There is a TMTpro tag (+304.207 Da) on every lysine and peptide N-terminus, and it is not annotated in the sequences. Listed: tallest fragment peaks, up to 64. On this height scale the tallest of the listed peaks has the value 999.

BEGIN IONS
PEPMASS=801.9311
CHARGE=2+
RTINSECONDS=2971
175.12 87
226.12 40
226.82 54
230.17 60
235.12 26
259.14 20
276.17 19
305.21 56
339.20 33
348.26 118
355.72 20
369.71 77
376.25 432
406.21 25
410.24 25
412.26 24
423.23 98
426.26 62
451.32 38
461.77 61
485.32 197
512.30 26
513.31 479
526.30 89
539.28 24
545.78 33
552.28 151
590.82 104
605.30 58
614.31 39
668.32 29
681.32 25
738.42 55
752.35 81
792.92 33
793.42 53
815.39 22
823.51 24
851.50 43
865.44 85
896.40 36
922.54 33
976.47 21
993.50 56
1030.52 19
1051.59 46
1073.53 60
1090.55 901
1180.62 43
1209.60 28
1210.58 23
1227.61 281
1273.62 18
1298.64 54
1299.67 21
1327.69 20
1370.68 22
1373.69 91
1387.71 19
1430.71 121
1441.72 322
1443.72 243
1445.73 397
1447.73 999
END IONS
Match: AHPQLAEEFTR
Match confidence: 0.99
Alternatives: none in contention
Modified residues: only the fixed ones | Monoisotopic mass: 1601.8486 Da | Explained intensity: 61% | Bonds covered: 10 of 10 | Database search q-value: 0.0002 | Order not shown by the fragments: none
Peak identities:
1090.55	y9
513.31	b2
376.25	b1
1227.61	y10
485.32	a2
552.28	y4
348.26	a1
590.82	b8 2+
423.23	y3
526.30	b7 2+
175.12	y1
865.44	y7
752.35	y6
426.26	b5 2+
461.77	b6 2+
1073.53	y9-NH3
605.30	y10-H2O 2+
993.50	y8
305.21	tag ion
738.42	b4
793.42	precursor-NH3 2+
1051.59	b7
851.50	b5
1180.62	b8
226.12	PQ internal
614.31	y10 2+
792.92	precursor-H2O 2+
545.78	y9 2+
922.54	b6
339.20	PQL internal
668.32	PQLAEE internal
1209.60	y10-H2O
235.12	HP internal
681.32	y5
406.21	y3-NH3
410.24	PQLA internal
539.28	PQLAE internal
823.51	a5
1210.58	y10-NH3
976.47	y8-NH3
259.14	y2-NH3
1327.69	b9
276.17	y2

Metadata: Proteolytic enzyme: trypsin. These spectra were measured on Orbitrap Fusion Lumos.